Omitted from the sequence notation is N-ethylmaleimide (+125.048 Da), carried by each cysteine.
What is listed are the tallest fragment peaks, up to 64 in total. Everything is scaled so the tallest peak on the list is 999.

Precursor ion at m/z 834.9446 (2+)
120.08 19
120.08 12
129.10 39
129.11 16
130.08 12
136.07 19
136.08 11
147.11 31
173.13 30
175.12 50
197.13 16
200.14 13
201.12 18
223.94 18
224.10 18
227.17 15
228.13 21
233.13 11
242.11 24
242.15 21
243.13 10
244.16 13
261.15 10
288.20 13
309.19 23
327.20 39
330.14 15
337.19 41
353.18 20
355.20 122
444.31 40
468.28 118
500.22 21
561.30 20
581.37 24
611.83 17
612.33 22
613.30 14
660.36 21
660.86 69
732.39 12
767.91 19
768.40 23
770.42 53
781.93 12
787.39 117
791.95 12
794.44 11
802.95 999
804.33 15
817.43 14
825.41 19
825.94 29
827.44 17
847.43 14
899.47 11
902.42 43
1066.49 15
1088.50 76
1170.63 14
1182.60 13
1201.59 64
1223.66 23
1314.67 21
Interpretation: (pyro)-QQLM(ox)LQQQLDRLR (90%)
Formula: C70H121N23O22S
Monoisotopic mass: 1667.8777 Da
Precursor mass error: -1.8 ppm
Intensity explained: 9%
Bonds covered: 6 of 12
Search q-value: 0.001
From protein: RE72291p (GM130, Q8IGK8)
Organism: Drosophila melanogaster
Neutral mass: 1667.875 Da
Fragment matches:
mz,ion
175.12,y1
288.20,y2
353.18,b3
444.31,y3
500.22,b4
613.30,b5
770.42,y12-H2O++
825.94,p-H2O++

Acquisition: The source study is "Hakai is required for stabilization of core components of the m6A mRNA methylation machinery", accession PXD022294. The sample originates from Drosophila melanogaster. The sample: strain: S2R+; material: cells; genotype: control knockdown (lacZ dsRNA). Enzymatic digestion was performed using trypsin. Peptides were fragmented with HCD and the spectra were recorded on Q Exactive Plus.